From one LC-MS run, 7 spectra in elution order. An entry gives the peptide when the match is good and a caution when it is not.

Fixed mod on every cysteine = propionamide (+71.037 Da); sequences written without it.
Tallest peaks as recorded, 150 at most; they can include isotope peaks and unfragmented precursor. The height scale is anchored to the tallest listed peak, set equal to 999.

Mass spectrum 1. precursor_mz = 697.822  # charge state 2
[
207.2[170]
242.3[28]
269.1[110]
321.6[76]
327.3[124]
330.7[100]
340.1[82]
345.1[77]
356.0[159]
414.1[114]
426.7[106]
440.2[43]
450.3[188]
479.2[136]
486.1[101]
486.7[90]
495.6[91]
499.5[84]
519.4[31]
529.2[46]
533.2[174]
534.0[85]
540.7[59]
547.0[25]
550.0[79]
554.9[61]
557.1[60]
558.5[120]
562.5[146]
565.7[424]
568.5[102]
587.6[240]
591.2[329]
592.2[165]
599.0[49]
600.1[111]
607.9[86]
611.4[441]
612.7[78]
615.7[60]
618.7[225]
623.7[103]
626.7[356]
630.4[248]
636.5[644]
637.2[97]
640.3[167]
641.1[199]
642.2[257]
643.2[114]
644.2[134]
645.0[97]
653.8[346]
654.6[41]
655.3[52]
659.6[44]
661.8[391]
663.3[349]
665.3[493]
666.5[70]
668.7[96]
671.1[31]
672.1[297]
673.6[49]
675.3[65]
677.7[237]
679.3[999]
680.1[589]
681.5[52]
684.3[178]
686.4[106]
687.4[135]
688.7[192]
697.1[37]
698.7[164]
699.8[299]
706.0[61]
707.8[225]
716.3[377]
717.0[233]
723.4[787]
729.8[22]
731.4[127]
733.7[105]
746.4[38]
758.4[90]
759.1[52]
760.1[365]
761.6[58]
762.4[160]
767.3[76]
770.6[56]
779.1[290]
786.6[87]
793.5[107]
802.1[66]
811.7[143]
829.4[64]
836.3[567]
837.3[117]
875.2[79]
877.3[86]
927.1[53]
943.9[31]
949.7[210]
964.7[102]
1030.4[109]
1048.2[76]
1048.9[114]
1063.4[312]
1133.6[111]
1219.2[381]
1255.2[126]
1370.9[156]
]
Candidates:
* NDTGGILSADQM[Oxidation]R at M+1	98%
Chemical formula: C54H92N18O23S; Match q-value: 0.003
Peak assignments:
y3 +QM[Oxidation]R 450.3
y5 +AD 636.5
y6 +S 723.4
y7 +L 836.3
y10 +GGI 1063.4
y12^2 +DT 640.3
b6 558.5
b7 +L 671.1
b8 +S 758.4
b9 +A 829.4
precursor-18^2 688.7
y7 isotope 837.3

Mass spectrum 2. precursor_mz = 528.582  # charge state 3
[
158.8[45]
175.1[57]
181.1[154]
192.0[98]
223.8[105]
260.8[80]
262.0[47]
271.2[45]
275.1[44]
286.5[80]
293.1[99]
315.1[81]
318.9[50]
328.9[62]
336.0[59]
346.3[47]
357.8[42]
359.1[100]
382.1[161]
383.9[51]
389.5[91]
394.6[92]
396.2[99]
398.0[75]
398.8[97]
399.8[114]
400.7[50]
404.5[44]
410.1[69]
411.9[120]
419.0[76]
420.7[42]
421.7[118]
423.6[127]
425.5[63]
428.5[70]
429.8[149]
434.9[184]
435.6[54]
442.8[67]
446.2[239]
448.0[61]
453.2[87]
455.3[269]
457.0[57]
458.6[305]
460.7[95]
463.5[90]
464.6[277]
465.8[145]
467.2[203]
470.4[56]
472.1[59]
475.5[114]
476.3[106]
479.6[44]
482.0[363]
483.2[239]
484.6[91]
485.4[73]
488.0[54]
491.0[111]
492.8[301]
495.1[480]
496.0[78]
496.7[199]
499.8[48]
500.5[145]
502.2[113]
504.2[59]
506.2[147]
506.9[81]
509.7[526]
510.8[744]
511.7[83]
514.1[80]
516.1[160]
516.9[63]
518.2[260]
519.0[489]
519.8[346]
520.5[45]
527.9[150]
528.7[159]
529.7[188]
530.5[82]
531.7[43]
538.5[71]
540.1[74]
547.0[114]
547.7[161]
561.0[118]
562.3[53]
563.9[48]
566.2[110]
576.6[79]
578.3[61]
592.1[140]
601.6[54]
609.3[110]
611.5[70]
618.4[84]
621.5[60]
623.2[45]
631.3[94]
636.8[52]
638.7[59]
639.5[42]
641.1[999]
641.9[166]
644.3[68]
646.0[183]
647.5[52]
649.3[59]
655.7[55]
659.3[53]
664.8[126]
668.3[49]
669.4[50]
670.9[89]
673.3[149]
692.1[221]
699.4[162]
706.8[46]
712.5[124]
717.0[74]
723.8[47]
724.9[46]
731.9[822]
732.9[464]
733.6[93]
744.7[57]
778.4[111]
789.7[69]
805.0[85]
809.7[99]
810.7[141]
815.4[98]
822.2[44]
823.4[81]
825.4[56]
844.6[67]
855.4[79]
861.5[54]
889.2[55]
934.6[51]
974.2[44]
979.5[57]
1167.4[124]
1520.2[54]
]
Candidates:
* CQYEPIMETNRK at M+1	90%
Chemical formula: C66H107N19O22S2; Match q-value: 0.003
Peak assignments:
y4 518.2
y6 +ME 778.4
y7^2 +I 446.2
y8^2 +P 495.1
a2 275.1
y10^2 or b10^2 641.1

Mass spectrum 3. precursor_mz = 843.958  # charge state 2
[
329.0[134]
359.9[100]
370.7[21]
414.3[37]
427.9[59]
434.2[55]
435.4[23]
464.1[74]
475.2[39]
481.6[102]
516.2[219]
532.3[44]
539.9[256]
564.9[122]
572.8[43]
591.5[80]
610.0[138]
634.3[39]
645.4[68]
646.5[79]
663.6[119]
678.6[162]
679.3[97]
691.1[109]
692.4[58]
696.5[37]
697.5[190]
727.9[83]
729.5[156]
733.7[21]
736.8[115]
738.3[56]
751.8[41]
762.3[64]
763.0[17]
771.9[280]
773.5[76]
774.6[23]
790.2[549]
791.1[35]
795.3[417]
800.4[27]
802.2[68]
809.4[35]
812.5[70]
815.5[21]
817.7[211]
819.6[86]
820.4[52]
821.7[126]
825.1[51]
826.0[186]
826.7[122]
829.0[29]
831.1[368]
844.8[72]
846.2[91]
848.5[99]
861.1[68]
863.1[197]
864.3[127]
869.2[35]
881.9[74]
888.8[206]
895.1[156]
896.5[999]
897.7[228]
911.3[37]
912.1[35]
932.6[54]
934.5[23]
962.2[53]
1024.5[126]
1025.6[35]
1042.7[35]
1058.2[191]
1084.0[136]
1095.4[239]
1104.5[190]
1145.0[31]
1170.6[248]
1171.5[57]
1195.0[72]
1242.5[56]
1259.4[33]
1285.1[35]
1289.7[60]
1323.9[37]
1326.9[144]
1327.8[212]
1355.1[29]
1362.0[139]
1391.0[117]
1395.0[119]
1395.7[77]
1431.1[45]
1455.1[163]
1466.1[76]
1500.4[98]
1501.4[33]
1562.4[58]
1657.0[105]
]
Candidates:
* YQAEVAQPGLIGVQGR at M+1	99%
Chemical formula: C74H120N22O23; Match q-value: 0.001
Peak assignments:
y3 +QGR 359.9
y5 +GV 516.2
y9 896.5
y10 +Q 1024.5
y11 +A 1095.4
y13 +EV 1323.9
b7 790.2
b11 1170.6
b13 +GV 1326.9
b4-17 475.2
b6-17 645.4
b7-17 773.5
b8-18 869.2
a4 464.1
a6 634.3
a7 762.3
b7-17 isotope 774.6
b7 isotope 791.1
y9 isotope 897.7
y10 isotope 1025.6
b11 isotope 1171.5

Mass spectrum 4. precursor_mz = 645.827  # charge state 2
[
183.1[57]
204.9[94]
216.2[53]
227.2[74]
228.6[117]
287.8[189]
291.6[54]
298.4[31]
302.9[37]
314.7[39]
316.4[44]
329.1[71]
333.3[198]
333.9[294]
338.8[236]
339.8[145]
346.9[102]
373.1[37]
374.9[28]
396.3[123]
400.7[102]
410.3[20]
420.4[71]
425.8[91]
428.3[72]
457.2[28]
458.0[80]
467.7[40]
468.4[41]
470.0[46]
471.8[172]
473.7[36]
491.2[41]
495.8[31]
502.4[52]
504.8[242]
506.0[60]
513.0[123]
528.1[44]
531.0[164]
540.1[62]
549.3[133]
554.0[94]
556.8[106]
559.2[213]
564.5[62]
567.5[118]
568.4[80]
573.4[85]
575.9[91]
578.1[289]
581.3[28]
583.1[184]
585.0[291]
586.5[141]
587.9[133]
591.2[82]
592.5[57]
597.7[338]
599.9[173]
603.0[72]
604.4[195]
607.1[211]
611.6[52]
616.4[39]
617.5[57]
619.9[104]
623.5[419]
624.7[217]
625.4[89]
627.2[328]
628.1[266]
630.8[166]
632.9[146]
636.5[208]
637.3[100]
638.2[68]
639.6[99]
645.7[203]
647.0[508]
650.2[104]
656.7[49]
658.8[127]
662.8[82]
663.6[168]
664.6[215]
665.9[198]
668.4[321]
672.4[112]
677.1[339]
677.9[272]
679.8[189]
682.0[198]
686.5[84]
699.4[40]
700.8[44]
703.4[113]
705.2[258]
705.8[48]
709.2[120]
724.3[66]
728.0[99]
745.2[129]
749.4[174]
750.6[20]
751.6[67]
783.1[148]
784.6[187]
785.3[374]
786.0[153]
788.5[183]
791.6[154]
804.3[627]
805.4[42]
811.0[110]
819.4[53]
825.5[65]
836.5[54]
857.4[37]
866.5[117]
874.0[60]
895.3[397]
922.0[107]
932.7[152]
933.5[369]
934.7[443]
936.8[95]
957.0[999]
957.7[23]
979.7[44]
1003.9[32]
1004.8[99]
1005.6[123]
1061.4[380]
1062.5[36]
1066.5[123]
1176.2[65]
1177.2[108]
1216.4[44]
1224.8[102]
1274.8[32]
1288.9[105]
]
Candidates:
* IDGAEVTVGDWK at M+1	99%
Chemical formula: C57H88N14O20; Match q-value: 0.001
Peak assignments:
y6 705.2
y7 +V 804.3
y8 +E 933.5
y10 +GA 1061.4
b6 585.0
b8 +TV 785.3
a4 329.1
y7 isotope 805.4
y10 isotope 1062.5

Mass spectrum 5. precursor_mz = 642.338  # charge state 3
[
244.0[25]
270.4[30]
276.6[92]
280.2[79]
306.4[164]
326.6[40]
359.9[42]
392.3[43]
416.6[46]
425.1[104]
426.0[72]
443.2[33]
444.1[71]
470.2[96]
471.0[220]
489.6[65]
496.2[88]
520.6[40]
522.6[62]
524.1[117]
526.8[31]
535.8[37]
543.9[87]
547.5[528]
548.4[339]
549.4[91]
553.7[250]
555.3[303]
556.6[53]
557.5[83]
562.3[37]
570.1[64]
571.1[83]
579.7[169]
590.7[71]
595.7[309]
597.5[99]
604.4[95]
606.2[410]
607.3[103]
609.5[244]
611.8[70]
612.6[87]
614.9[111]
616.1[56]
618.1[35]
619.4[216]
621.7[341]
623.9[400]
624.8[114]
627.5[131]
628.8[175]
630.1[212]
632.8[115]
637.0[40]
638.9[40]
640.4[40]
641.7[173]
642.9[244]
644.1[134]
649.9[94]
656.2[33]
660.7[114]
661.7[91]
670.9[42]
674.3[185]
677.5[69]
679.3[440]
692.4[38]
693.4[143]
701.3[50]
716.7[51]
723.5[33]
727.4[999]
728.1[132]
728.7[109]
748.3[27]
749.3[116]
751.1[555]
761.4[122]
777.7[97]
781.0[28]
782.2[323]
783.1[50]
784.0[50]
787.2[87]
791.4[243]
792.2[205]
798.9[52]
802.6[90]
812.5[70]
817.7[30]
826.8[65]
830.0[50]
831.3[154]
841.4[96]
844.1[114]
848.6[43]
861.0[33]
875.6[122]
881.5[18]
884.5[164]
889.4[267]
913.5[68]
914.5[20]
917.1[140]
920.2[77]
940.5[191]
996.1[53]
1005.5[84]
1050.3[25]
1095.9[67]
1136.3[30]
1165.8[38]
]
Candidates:
* VGSVQPFDPSKIEEHVR at M+1	95%
Chemical formula: C85H134N24O27; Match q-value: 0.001
Peak assignments:
y6 782.2
y9^2 +PSK 547.5
y11^2 +FD 679.3
y12^2 +P 727.4
y13^2 +Q 791.4
y14^2 +V 841.4
y15^2 +S 884.5
b3 +VGS 244.0
b12^2 628.8
b16^2 or y15-18^2 875.6
y6 isotope 783.1

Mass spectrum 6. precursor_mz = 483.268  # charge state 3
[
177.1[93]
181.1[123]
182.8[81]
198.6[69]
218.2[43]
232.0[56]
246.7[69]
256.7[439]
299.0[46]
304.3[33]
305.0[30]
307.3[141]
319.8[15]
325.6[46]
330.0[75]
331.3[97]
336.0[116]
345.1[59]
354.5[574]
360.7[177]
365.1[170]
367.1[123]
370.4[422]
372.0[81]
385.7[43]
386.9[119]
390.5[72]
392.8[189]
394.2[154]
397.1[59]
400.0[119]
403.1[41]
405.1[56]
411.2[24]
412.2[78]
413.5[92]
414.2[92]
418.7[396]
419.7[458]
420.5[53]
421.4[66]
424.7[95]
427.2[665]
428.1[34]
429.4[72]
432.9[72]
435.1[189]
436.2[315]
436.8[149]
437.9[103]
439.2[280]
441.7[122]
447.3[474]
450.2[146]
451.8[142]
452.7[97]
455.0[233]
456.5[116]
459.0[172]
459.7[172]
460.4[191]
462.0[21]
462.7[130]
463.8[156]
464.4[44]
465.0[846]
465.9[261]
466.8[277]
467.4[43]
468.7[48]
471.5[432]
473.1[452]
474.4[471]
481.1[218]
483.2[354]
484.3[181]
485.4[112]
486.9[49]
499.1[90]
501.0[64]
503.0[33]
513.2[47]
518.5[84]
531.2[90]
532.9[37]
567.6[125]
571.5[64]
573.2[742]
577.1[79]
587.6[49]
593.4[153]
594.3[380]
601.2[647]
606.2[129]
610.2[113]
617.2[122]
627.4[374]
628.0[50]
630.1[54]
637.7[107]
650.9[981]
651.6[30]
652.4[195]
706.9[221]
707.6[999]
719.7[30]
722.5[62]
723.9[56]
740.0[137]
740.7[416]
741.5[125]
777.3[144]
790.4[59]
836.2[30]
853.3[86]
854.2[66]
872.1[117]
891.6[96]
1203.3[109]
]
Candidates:
* QAEINALLYQGVK at M+1	30%
Peak assignments:
y5 594.3
y6 +L 707.6
y6^2 354.5
y8 +AL 891.6
b6 627.4
b8^2 +LL 427.2
b10^2 +YQ 573.2
b11^2 +G 601.2
b12^2 +V 650.9
y4-17 or a4 414.2

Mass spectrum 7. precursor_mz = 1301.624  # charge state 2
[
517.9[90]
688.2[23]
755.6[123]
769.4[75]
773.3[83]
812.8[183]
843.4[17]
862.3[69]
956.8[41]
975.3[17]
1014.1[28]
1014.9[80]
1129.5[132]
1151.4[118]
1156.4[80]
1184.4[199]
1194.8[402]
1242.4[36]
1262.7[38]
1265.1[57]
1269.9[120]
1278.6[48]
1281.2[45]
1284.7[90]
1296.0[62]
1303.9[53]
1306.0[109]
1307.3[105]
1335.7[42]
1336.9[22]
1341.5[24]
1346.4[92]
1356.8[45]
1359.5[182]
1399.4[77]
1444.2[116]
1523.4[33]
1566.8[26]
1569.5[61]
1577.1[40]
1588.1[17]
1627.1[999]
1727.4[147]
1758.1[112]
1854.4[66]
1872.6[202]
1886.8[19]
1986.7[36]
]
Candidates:
* IVSMSPSATTPGLTEDGNNPYFFR at M+1	99%
Chemical formula: C115H173N29O38S; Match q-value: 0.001
Peak assignments:
y6 843.4
y11 1359.5
y14 +PGL 1627.1
y18 1986.7
y21^2 +MSP 1151.4
y22^2 +S 1194.8
b8 773.3
b10 +TT 975.3
b13 +PGL 1242.4
b19 1872.6
y11-18 1341.5
y9 or b12 1129.5

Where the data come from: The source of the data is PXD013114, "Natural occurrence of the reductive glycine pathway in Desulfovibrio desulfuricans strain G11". The sample was prepared from Desulfovibrio falkowii. Sample conditions: strain: G11 (DSM 7057); material: cells; medium: heterotrophic (acetate/H2/CO2/sulphate); time: late exponential phase. Proteolysis: trypsin. Tandem mass spectra were obtained on LTQ Orbitrap by means of CID fragmentation. The fragment scans are low resolution (about ±0.5 m/z).